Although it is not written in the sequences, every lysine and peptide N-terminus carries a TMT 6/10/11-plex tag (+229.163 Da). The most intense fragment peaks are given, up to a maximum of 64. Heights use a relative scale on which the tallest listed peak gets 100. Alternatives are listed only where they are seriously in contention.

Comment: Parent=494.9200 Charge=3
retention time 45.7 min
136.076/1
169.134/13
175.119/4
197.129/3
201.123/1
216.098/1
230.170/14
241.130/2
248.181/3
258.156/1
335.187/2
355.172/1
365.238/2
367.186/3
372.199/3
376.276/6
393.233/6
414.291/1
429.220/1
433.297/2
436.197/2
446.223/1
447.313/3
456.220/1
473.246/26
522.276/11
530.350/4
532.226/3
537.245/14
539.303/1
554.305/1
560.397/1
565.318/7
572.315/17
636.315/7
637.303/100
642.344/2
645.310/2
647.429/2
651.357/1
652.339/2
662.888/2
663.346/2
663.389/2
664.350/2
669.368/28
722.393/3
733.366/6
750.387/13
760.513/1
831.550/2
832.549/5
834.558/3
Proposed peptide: YEDIPVTNM(+15.99)R
Match probability: 0.99
Mods: oxidation on M9
Elemental formula: C61[13C]4H104N15[15N]O21S
Error: -0.4 ppm
Share of listed intensity explained: 81%
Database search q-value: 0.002
Source protein: dihydrolipoyllysine-residue acetyltransferase (Dlat, Q9VM14)
Location: 283-292
Organism: Drosophila melanogaster
Labelled peaks:
136.076/1 immonium Y
169.134/13 internal PV-CO
175.119/4 y1
197.129/3 internal PV
201.123/1 internal VT
216.098/1 internal TN
230.170/14 tag ion
241.130/2 ?
248.181/3 ?
258.156/1 y2-CH4SO
335.187/2 y6-CH4SO²⁺
355.172/1 ?
365.238/2 a1
367.186/3 y6²⁺
372.199/3 y3-CH4SO
376.276/6 ?
393.233/6 b1
414.291/1 ?
429.220/1 ?
433.297/2 ?
436.197/2 y3
446.223/1 ?
447.313/3 ?
456.220/1 ?
473.246/26 y4-CH4SO
522.276/11 b2
530.350/4 ?
532.226/3 ?
537.245/14 y4
539.303/1 ?
554.305/1 ?
560.397/1 ?
565.318/7 ?
572.315/17 y5-CH4SO
636.315/7 y5
637.303/100 b3
642.344/2 ?
645.310/2 ?
647.429/2 ?
651.357/1 ?
652.339/2 ?
662.888/2 ?
663.346/2 ?
663.389/2 ?
664.350/2 ?
669.368/28 y6-CH4SO
722.393/3 a4
733.366/6 y6
750.387/13 b4
760.513/1 ?
831.550/2 ?
832.549/5 ?
834.558/3 ?

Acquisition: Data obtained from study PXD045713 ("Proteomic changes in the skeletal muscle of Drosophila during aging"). Derived from Drosophila melanogaster. The sample: run type: fraction series; strain: w1118; material: thorax (skeletal muscle), male; mixed conditions: age 1 week and 8 weeks; fraction: 9. For digestion, trypsin was used. Data were collected with HCD fragmentation on Orbitrap Fusion.